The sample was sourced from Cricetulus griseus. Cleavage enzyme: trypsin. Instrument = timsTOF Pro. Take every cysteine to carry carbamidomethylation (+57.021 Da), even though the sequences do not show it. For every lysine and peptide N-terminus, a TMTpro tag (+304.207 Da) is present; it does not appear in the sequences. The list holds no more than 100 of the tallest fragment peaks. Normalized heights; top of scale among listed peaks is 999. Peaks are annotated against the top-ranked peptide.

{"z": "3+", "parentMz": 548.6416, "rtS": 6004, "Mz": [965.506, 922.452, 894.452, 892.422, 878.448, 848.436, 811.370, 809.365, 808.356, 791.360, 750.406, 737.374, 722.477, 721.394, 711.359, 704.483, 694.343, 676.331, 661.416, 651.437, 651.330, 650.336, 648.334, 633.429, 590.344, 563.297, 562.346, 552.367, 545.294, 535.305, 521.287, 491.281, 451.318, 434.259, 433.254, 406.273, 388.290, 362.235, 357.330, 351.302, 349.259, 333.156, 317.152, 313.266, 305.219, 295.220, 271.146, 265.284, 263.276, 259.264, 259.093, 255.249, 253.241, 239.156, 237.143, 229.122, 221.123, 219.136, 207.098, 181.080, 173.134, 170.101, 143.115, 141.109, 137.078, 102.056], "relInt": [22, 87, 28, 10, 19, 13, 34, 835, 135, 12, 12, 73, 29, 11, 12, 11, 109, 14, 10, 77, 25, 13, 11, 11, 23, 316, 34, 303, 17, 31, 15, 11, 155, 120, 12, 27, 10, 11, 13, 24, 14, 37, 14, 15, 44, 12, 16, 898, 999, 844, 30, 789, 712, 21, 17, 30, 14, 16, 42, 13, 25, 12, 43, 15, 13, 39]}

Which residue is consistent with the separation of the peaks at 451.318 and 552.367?
The observed gap, 101.049, agrees with the residue mass of threonine (T), 101.048.

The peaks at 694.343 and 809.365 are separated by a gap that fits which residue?
A residue mass of 115.027, that of aspartate (D), matches the observed gap of 115.022.

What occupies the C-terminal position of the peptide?
Lysine (K).

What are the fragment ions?
451.318 -> y1 +K, 552.367 -> y2 +T, 651.437 -> y3 +V, 722.477 -> y4 +A, 434.259 -> b1 +E, 563.297 -> b2 +E, 694.343 -> b3 +M, 809.365 -> b4 +D, 922.452 -> b5 +L, 633.429 -> y3-H2O, 545.294 -> b2-H2O, 676.331 -> b3-H2O, 791.360 -> b4-H2O, 535.305 -> a2, 894.452 -> a5, 102.056 -> E immonium

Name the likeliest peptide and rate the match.
  EEMDLAVTK	99%

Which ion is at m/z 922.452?
The peak at m/z 922.452 belongs to b5, i.e. the first 5 residues (EEMDL), charge 1+.

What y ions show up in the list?
y1, y2, y3 and y4.

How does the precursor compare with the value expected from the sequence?
Expected m/z 548.6438; deviation -4.1 ppm.